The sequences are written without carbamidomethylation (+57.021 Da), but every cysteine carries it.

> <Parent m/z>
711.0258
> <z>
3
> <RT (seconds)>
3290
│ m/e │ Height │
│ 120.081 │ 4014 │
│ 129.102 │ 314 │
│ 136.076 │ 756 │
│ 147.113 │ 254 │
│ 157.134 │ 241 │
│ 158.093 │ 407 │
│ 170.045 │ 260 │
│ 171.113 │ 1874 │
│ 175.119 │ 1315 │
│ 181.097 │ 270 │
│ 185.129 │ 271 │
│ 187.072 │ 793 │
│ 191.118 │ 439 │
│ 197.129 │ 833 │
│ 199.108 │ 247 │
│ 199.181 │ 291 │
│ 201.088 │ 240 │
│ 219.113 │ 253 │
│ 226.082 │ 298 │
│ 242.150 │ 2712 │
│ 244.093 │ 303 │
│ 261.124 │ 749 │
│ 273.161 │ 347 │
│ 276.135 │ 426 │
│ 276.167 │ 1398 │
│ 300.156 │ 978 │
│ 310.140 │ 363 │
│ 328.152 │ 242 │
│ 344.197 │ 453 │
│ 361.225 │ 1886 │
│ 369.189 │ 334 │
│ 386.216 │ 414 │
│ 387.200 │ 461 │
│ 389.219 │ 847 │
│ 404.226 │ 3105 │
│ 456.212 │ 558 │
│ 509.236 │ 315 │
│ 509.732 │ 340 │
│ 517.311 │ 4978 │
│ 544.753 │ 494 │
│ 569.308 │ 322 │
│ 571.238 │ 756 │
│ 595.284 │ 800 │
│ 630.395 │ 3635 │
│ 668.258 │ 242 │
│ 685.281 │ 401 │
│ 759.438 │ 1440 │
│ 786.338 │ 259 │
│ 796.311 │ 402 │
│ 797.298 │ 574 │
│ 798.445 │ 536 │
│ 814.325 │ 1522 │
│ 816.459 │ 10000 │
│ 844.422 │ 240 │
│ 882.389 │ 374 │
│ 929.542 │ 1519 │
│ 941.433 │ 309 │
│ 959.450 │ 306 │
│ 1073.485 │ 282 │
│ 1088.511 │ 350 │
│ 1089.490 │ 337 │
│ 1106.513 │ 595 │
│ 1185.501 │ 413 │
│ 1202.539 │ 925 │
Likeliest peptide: IGAFPTEQDNEIGELLQTR
Certainty: confident
Modifications: none | Chemical formula: C92H147N25O33 | From protein: Adenylosuccinate synthetase isozyme 2 (ADSS2, P30520) | Taxon: Homo sapiens | Neutral mass: 2130.056 Da
Labelled peaks:
m/z 175.119: y1
m/z 276.167: y2
m/z 404.226: y3
m/z 517.311: y4
m/z 630.395: y5
m/z 759.438: y6
m/z 816.459: y7
m/z 929.542: y8
m/z 171.113: b2
m/z 242.150: b3
m/z 389.219: b4
m/z 844.422: b8
m/z 959.450: b9
m/z 1073.485: b10
m/z 1202.539: b11
m/z 158.093: y1-NH3
m/z 386.216: y3-H2O
m/z 387.200: y3-NH3
m/z 798.445: y7-H2O
m/z 569.308: b6-H2O
m/z 941.433: b9-H2O
m/z 1185.501: b11-NH3
m/z 361.225: a4
m/z 181.097: internal PT-H2O
m/z 187.072: internal GE
m/z 191.118: internal AF-CO
m/z 199.108: internal PT
m/z 219.113: internal AF
m/z 244.093: internal QD
m/z 276.135: internal GAF
m/z 300.156: internal EIG
m/z 310.140: internal PTE-H2O
m/z 328.152: internal PTE
m/z 456.212: internal PTEQ
m/z 571.238: internal PTEQD
m/z 685.281: internal PTEQDN
m/z 120.081: F immonium

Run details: The sample was taken from Homo sapiens. How were the ions fragmented? By HCD.